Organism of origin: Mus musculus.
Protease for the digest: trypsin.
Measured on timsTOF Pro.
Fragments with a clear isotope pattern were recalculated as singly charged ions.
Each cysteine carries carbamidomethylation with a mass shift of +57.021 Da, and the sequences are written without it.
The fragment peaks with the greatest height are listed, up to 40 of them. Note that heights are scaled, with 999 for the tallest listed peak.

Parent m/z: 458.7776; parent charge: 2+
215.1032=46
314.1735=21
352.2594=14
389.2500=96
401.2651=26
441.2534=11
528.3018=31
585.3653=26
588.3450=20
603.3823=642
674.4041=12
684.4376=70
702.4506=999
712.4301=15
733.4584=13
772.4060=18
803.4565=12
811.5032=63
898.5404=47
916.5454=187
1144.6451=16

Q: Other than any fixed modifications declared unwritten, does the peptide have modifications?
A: Yes (hydroxyisobutyrylation on K4).

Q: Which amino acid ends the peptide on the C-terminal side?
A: Arginine, i.e. R.

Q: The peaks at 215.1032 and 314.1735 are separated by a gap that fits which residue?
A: Peak-to-peak difference 99.0703; matches valine (V), residue mass 99.0684.

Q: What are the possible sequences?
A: DVVK(hib)TIR
Conf.: probable
Alternative assignments: none found

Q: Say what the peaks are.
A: 215.1032 b2 | 314.1735 b3 | 389.2500 y3 | 401.2651 y6^2 | 528.3018 b4 | 585.3653 y4-18 | 603.3823 y4 | 684.4376 y5-18 | 702.4506 y5 | 916.5454 precursor

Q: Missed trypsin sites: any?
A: No missed sites.

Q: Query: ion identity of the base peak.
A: It is y5 at m/z 702.4506: the last 5 residues (VKTIR), charge 1+.